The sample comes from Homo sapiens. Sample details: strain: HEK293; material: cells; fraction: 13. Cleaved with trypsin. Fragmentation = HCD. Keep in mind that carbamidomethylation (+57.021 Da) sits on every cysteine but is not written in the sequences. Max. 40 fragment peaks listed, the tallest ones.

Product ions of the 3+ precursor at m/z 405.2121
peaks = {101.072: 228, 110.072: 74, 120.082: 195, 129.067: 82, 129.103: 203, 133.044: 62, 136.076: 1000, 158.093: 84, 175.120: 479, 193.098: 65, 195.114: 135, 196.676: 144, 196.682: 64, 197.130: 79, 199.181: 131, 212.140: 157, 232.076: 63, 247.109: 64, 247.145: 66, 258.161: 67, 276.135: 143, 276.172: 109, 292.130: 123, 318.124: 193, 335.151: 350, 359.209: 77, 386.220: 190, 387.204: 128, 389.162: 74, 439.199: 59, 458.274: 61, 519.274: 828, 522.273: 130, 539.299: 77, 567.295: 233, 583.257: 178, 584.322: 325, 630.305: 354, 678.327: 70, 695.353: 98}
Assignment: KFQYQLACR
Conf.: confident, 99%
Also possible: none
Modified residues: only the fixed ones | Formula: C54H84N16O14S | Theoretical neutral mass: 1212.6074 Da | Backbone bonds with an ion: 5 of 8 | Species: Homo sapiens | Observed mass: 1212.614 Da | Order taken from the database: K1-F2, Q3-Y4, L6-A7
Annotated peaks:
imm Q	101.072
imm F	120.082
imm C(cam)	133.044
imm Y	136.076
y1-NH3	158.093
y1	175.120
int(AC)	232.076
b2-H2O	258.161
int(FQ)	276.135
b2	276.172
int(QY)	292.130
y2-NH3	318.124
y2	335.151
b3-H2O	386.220
b3-NH3	387.204
y3-NH3	389.162
int(FQY)	439.199
y4	519.274
a4	539.299
b4	567.295
y5-NH3	630.305
b5-NH3	678.327
b5	695.353